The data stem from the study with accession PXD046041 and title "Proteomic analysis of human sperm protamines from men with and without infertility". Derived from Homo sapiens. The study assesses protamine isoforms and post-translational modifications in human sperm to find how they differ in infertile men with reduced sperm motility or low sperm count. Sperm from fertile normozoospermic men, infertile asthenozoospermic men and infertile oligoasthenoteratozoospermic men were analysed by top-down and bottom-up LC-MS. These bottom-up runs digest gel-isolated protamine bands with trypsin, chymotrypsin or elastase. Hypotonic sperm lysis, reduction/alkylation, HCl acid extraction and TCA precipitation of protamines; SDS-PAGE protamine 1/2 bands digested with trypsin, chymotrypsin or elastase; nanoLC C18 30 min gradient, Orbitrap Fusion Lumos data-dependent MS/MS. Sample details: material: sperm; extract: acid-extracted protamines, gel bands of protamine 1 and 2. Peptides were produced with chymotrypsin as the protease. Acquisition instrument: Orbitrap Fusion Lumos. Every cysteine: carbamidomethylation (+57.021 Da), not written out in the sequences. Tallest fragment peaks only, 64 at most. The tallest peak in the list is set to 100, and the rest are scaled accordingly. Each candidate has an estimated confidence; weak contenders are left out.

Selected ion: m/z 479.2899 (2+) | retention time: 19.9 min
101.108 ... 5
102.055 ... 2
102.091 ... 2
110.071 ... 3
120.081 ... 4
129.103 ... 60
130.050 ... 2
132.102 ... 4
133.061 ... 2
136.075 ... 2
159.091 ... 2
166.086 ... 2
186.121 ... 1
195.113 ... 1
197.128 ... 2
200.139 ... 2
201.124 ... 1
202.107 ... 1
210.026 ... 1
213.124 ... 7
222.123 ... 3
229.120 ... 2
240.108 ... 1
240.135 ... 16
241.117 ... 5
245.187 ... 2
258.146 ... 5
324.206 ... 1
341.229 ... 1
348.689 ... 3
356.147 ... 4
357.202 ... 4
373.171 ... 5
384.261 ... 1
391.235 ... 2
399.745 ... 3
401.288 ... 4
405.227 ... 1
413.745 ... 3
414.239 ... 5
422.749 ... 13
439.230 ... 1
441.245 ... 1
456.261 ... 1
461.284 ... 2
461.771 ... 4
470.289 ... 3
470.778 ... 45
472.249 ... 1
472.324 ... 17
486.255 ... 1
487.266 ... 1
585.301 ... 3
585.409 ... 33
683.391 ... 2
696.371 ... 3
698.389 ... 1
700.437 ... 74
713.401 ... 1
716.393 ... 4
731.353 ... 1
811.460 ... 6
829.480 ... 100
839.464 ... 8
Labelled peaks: y1 +L = 132.10 | y2 +L = 245.19 | y3 +R = 401.29 | y4 +A = 472.32 | y5 +L = 585.41 | y6 +D = 700.44 | y7 +E = 829.48 | b2 +KE = 258.15 | b3 +D = 373.17 | b4 +L = 486.26 | b6 +AR = 713.40 | b6++ = 357.20 | b7++ +L = 413.75 | y3-NH3 = 384.26 | y7-H2O = 811.46 | b2-H2O = 240.14 | b2-NH3 = 241.12 | b3-NH3 = 356.15 | b6-NH3 = 696.37 | b6-NH3++ = 348.69 | b7-NH3++ = 405.23 | a1 = 101.11 | parent-H2O++ = 470.29 | parent-NH3++ = 470.78 | int(DL-CO) = 201.12 | int(DL) = 229.12 | int(LAR) = 341.23 | imm(E) = 102.06
Candidate: KEDLARLL - firm
PTMs: none
Theoretical neutral mass: 956.5655 Da
Error: -0.2 ppm
Bond coverage: 7 of 7
Neutral mass: 956.565 Da
Peptide ends: one end was not made by the enzyme